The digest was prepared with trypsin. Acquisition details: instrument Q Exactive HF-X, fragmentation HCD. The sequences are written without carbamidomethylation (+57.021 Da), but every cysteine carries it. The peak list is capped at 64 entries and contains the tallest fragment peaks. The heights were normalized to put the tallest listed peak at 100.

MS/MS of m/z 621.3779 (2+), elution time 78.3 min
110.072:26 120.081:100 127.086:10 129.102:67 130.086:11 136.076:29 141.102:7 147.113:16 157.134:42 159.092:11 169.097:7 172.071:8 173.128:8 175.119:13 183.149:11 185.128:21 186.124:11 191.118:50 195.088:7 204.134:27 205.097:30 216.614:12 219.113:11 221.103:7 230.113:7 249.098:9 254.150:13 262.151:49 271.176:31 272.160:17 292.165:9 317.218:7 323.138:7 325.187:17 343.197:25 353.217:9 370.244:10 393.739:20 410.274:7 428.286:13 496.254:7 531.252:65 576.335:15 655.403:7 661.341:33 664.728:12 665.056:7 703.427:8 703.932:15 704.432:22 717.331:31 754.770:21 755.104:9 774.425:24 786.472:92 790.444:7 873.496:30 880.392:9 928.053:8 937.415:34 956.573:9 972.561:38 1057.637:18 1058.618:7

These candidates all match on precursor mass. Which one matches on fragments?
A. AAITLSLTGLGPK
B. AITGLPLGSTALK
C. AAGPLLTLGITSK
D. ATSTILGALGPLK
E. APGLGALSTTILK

B fits best.

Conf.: high
Fragment annotation:
mz,ion
129.102,y1-18
130.086,y1-17
147.113,y1
157.134,a2
185.128,b2
254.150,ITG-18 internal
272.160,ITG internal
325.187,b4-18
343.197,b4
393.739,y8^2+
576.335,y6
786.472,y8
956.573,y10
Likely interfering peptide: FGVGYWPGDSR (2+), giving y1 175.119, b2 205.097, y2 262.151, y5 531.252, y6 717.331, y7 880.392, y8 937.415